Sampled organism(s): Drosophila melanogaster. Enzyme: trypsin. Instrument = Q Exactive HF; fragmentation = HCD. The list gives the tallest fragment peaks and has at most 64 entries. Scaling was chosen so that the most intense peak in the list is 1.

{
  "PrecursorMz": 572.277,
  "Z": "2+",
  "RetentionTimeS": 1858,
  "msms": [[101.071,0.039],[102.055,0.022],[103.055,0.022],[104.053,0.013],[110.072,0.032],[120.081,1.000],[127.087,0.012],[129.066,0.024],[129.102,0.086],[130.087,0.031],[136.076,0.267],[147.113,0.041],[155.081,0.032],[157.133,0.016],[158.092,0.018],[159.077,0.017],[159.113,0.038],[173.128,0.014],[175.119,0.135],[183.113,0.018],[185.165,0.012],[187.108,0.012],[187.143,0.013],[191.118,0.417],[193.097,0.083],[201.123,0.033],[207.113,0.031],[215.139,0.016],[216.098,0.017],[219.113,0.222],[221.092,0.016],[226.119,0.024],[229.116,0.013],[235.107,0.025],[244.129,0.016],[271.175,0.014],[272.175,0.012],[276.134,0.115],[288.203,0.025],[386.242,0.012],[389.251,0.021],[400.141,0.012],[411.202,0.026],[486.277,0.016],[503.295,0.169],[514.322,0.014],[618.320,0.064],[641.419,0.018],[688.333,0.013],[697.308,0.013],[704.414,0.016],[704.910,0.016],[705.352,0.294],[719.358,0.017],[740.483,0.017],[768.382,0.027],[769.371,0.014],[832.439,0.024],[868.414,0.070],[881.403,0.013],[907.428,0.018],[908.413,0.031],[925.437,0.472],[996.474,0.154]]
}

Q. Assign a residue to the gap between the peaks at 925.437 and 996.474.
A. Measured gap 71.037 versus residue mass 71.037: a match to alanine (A).

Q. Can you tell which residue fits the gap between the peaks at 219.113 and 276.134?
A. Gap 57.021: glycine (G), residue mass 57.021.

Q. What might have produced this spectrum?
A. FAGYSDNTIR
Confidence: 0.99

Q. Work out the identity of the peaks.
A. internal-AG-CO at 101.071, immonium F at 120.081, internal-AG at 129.066, immonium Y at 136.076, y1-NH3 at 158.092, y1 at 175.119, internal-TI-CO at 187.143, a2 at 191.118, internal-GY-CO at 193.097, internal-TI at 215.139, internal-NT at 216.098, b2 at 219.113, internal-GY at 221.092, y2-NH3 at 271.175, b3 at 276.134, y2 at 288.203, y3 at 389.251, y4 at 503.295, y5 at 618.320, y6-NH3 at 688.333, y6 at 705.352, y7 at 868.414, y8-H2O at 907.428, y8-NH3 at 908.413, y8 at 925.437, y9 at 996.474